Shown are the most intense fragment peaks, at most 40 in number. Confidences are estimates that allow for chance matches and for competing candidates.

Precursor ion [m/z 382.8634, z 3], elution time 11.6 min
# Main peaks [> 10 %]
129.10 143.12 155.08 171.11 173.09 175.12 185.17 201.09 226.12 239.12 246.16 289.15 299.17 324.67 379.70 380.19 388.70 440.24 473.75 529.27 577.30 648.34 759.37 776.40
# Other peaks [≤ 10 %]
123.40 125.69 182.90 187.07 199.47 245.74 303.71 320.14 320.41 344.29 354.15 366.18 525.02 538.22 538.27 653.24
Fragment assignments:
mz,ion
175.12,y1 +R
246.16,y2 +A
440.24,y4 +GH
577.30,y5 +H
289.15,y5^2
648.34,y6 +A
324.67,y6^2
776.40,y7 +Q
388.70,y7^2
473.75,y9^2 +GL
538.27,y10^2 +E
201.09,b2 +AE
759.37,y7-NH3
380.19,y7-NH3^2
529.27,y10-H2O^2
173.09,a2
143.12,GL-CO internal
171.11,GL internal
187.07,EG internal
299.17,GLQ internal
Possible sequences:
  AEGLQAHGHAR, probability 0.99
PTMs: none; Theoretical neutral mass: 1145.5690 Da; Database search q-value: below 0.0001; Source protein: Zinc finger SWIM domain-containing protein 8-like (LOC113500792, A0A7E5WA18); Protein positions: 551-561; Protein's organism: Trichoplusia ni

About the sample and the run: Organism(s): Trichoplusia ni. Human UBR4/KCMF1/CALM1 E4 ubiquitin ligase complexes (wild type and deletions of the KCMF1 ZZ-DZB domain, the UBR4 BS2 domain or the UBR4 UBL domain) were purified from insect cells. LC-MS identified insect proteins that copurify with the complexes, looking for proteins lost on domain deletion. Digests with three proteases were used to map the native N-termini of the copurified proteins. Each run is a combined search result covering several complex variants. Sample conditions: strain: High Five cells; material: purified recombinant human UBR4/KCMF1/CALM1 complex with copurified insect proteins; extract: HisTrap affinity and size-exclusion purification. The protease used was trypsin. Spectra were recorded on Orbitrap Exploris 480 using HCD fragmentation.